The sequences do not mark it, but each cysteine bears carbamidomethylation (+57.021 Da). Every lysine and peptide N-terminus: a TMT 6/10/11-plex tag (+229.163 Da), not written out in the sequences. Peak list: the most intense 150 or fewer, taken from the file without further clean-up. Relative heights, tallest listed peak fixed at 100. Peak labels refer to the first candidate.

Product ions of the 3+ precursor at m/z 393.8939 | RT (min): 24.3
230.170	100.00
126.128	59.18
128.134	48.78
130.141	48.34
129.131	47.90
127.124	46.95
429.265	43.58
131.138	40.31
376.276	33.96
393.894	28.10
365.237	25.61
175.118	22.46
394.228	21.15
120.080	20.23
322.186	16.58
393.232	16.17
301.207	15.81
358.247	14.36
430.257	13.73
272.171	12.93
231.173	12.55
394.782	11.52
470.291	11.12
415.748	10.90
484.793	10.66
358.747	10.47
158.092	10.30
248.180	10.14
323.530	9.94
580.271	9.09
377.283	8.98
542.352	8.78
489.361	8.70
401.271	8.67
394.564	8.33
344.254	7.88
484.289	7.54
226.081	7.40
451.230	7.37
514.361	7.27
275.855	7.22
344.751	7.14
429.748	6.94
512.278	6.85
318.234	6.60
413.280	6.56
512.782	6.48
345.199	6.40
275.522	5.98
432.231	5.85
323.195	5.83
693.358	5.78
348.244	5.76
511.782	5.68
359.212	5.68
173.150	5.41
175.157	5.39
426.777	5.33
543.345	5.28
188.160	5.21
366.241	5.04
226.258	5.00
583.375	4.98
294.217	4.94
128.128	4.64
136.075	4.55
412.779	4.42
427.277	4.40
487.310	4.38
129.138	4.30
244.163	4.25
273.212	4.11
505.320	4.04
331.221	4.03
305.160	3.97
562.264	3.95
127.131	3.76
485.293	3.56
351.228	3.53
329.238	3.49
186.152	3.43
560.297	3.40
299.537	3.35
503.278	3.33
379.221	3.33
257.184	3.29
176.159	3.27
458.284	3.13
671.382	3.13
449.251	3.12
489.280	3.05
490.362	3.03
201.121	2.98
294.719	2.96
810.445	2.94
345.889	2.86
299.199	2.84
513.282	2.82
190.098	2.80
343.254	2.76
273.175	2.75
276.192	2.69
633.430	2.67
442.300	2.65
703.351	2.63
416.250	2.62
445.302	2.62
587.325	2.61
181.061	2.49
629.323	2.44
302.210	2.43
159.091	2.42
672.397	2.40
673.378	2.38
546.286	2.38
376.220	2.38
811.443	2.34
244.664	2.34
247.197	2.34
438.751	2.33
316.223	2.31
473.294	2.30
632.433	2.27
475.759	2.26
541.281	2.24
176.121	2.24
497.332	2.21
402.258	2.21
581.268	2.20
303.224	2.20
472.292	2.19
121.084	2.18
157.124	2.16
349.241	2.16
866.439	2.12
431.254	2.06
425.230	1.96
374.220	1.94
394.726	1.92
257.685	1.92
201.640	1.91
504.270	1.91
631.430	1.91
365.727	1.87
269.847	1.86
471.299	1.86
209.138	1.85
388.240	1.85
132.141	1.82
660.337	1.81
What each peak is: 175.12 y1, 322.19 y2, 451.23 y3, 580.27 y4, 693.36 y5, 425.23 y6^2+, 331.22 b1, 244.16 b2^2+, 429.75 b5^2+, 503.28 b6^2+, 158.09 y1-NH3, 305.16 y2-NH3, 562.26 y4-H2O, 470.29 b2-NH3, 583.38 b3-NH3, 303.22 a1, 393.89 p^3+, 120.08 imm F, 230.17 tag ion, 126.13 reporter, 127.12 reporter, 127.13 reporter, 128.13 reporter, 128.13 reporter, 129.13 reporter, 129.14 reporter, 130.14 reporter, 131.14 reporter, 121.08 imm F iso1, 132.14 reporter iso1, 176.12 y1 iso1, 231.17 tag ion iso1, 244.66 b2^2+ iso1, 394.23 p^3+ iso1, 394.56 p^3+ iso2, 471.30 b2-NH3 iso1
Candidates, best first:
  TRLEEFR [secure, 99%]
Precursor mass error: -1.0 ppm
Bond coverage: 6 of 6
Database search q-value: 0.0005
Protein: Torsin-1A-interacting protein 1 (TOR1AIP1, Q5JTV8)
Position in protein: 85-91
Measured neutral mass: 1178.660 Da
Residues whose order the peaks leave open: none

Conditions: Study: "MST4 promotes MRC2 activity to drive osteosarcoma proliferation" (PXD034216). The sample under study is from Homo sapiens. Recorded for this sample: strain: SaOS-2; material: osteosarcoma cells; tmt mix: MST4 overexpression and empty vector control, three replicates each. The peptides come from proteins digested with trypsin. Which instrument and fragmentation? Orbitrap Fusion and HCD.